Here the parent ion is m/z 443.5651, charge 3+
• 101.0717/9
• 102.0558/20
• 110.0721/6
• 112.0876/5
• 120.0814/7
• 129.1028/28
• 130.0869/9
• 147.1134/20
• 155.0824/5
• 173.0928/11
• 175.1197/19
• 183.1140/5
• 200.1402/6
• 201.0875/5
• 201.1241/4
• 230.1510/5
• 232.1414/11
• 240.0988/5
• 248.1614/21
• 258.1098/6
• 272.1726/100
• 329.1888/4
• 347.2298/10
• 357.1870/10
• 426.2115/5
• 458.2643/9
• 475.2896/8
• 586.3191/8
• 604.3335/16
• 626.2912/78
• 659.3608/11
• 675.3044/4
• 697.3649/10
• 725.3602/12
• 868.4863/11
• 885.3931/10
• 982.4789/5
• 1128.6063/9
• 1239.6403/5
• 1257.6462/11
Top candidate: AERPGDVEQVTK 99%
Molecular formula: C55H93N17O21
Calculated monoisotopic mass: 1327.6732 Da
Error: +0.2 ppm
Bonds covered: 9 of 11
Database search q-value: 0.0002
Protein: DUF5129 domain-containing protein (SRIMR7_04930, A0ABY3YVE8)
Peaks accounted for:
101.0717,immonium Q
102.0558,immonium E
112.0876,immonium R-17
129.1028,y_1-18
130.0869,y_1-17
147.1134,y_1
155.0824,PG internal
173.0928,a_2
183.1140,VT-18 internal
201.0875,b_2
201.1241,VT internal
230.1510,y_2-18
240.0988,EQ-18 internal
248.1614,y_2
258.1098,EQ internal
347.2298,y_3
357.1870,b_3
426.2115,RPGD internal
458.2643,y_4-17
475.2896,y_4
586.3191,y_5-18
604.3335,y_5
626.2912,b_6
697.3649,a_7
725.3602,b_7
1128.6063,y_10
1239.6403,y_11-18
1257.6462,y_11

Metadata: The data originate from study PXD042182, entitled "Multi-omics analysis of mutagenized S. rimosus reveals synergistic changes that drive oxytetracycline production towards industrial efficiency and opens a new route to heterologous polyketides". Taxonomy: Streptomyces rimosus subsp. rimosus. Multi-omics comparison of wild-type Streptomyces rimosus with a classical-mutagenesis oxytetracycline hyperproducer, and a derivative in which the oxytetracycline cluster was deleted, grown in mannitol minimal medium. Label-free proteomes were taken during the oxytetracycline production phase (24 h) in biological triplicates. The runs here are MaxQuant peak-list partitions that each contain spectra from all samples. Sample conditions: material: cells. Proteolysis was carried out with trypsin. Data acquired on Q Exactive HF. Peaks come from MaxQuant's processed lists, in which most multiply charged fragments are given as 1+.